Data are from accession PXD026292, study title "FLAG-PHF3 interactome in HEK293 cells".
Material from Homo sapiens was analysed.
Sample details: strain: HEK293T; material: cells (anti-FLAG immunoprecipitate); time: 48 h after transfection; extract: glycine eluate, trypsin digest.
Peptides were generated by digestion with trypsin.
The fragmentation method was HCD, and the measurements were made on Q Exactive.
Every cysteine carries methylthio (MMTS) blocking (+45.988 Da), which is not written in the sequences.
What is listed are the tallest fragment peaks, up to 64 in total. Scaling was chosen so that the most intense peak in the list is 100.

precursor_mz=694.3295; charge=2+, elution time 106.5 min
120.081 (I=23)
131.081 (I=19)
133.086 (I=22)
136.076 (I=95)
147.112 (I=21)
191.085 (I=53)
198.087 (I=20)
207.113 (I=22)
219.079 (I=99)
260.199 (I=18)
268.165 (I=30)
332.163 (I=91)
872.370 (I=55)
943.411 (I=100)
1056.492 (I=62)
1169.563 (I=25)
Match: M(+15.99)ALLASNSCFIR (confidence 90%)
Calculated mass: 1386.6458 Da
Precursor error: -1.0 ppm
Cleavages seen: 4 of 11
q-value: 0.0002
Organism: Homo sapiens
Identified fragments: 120.081 imm(F), 191.085 a2, 219.079 b2, 268.165 b3-CH4SO, 332.163 b3, 872.370 y7, 943.411 y8, 1056.492 y9, 1169.563 y10